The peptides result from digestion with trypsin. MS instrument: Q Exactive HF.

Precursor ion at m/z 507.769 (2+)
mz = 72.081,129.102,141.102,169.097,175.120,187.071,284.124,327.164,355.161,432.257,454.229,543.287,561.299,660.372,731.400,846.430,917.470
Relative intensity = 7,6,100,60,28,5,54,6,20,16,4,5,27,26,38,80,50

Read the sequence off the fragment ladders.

The 2+ precursor ion, m/z 507.769, has neutral mass 1013.523 Da.

From the C-terminus, the y series, with water plus one proton (19.018) as its origin:
y1 175.120: +156.102 = R
y3 432.257: +257.137 = possibly E + K, or R + T
y4 561.299: +129.042 = E
y5 660.372: +99.073 = V
y6 731.400: +71.028 = A
y7 846.430: +115.030 = D
y8 917.470: +71.040 = A
Taking the last y ion from MH+ leaves 97.06 = P

b fragments, read from the N-terminus, starting with one proton (1.007):
b2 169.097: +168.090 = possibly A + P
b3 284.124: +115.027 = D
b4 355.161: +71.037 = A
b5 454.229: +99.068 = V

These steps get as far as PADAVE<257.137>R, leaving the gaps open.

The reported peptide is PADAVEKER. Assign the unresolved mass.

257.137: KE, 257.138 by calculation
Calculated mass 1013.514 Da; observed 1013.523 Da.

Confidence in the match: 0.90
Explained peaks: 72.081 -> imm V, 141.102 -> a_2, 169.097 -> b_2, 175.120 -> y_1, 187.071 -> internal-AD, 284.124 -> b_3, 327.164 -> a_4, 355.161 -> b_4, 432.257 -> y_3, 454.229 -> b_5, 543.287 -> y_4-H2O, 561.299 -> y_4, 660.372 -> y_5, 731.400 -> y_6, 846.430 -> y_7, 917.470 -> y_8